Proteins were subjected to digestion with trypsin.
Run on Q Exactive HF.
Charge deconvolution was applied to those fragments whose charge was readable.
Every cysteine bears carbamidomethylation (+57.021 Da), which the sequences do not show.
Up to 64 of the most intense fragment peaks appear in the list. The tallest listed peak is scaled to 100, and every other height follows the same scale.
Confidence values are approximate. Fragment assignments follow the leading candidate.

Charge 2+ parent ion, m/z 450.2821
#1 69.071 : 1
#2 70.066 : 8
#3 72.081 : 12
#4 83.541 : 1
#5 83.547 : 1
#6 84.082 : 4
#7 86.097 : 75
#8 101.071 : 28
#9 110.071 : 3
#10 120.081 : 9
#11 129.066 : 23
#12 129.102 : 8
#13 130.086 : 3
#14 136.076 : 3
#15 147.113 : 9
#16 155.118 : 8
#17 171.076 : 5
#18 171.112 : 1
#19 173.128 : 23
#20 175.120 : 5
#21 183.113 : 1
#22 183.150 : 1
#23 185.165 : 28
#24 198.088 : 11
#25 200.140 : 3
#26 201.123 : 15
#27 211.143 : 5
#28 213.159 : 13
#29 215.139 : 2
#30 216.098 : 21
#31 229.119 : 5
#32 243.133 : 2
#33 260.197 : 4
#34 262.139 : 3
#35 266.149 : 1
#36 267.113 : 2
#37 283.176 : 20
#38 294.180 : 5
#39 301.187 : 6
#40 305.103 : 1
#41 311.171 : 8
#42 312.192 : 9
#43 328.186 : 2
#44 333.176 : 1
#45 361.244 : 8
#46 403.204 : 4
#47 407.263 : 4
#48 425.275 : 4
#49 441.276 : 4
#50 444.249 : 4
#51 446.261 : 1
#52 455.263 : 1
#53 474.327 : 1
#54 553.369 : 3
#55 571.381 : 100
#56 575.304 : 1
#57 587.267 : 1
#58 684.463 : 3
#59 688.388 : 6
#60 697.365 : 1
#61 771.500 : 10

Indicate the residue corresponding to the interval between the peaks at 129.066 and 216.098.
A gap of 87.032 fits serine (S), residue mass 87.032.

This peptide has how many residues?
Its length is 9 residues.

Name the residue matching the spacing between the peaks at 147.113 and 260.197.
A difference of 113.084 is observed; it matches leucine or isoleucine (L/I), residue mass 113.084.

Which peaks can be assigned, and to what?
y1 +K = 147.113, y2 +L = 260.197, y3 +T = 361.244, y4 +L = 474.327, y5 +P = 571.381, y6 +I = 684.463, y7 +S = 771.500, b2 +GA = 129.066, b3 +S = 216.098, y1-H2O = 129.102, y1-NH3 = 130.086, y5-H2O = 553.369, b3-H2O = 198.088, b4-H2O = 311.171, a2 = 101.071, p-H2O²⁺ = 441.276, internal-SI-CO = 173.128, internal-SI-H2O = 183.113, internal-IP-CO = 183.150, internal-SI = 201.123, internal-IP = 211.143, internal-LT = 215.139, internal-PLT-H2O = 294.180, internal-PLT = 312.192, internal-IPLT = 425.275, imm. P = 70.066, imm. K-NH3 = 84.082, imm. L/I = 86.097

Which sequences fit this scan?
#1 GASIPLTLK (very high)

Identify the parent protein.
Probable galactinol--sucrose galactosyltransferase 2 (RFS2, Q94A08), residues 633 to 641; the same sequence is also encoded elsewhere (other genes: 3).

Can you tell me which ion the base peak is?
The peak at m/z 571.381 is y5: the last 5 residues (PLTLK), charge 1+.

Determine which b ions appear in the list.
b2 and b3.

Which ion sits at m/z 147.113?
The annotation at m/z 147.113 is y1, which stands for the last residue (K), charge 1+.